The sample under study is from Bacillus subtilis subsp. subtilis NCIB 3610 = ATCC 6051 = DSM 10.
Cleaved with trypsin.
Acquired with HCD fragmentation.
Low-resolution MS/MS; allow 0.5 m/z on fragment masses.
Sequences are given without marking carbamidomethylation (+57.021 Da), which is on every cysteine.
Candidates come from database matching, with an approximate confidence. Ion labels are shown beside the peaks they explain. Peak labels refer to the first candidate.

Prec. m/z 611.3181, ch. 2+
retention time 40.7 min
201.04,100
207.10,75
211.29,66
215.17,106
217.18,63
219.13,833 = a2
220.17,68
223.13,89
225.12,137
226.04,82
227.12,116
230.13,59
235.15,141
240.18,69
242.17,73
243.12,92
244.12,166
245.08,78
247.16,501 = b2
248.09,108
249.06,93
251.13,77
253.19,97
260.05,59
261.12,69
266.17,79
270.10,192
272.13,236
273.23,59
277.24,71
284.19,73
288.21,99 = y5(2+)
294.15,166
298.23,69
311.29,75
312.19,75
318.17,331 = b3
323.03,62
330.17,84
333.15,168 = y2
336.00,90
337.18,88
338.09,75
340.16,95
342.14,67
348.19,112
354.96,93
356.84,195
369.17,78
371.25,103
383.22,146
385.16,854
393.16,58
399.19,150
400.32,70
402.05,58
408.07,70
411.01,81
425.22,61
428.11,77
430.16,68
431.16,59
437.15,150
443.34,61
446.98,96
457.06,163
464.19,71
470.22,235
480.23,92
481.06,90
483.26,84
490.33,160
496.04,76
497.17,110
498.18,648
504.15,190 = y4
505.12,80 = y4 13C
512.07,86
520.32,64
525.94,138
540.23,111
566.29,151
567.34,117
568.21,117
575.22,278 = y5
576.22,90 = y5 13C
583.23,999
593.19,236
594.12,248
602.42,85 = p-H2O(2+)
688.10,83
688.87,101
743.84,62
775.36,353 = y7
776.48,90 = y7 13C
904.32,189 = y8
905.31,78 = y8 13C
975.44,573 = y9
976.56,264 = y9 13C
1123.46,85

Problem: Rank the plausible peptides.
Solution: VFAESLAGNWK 0.99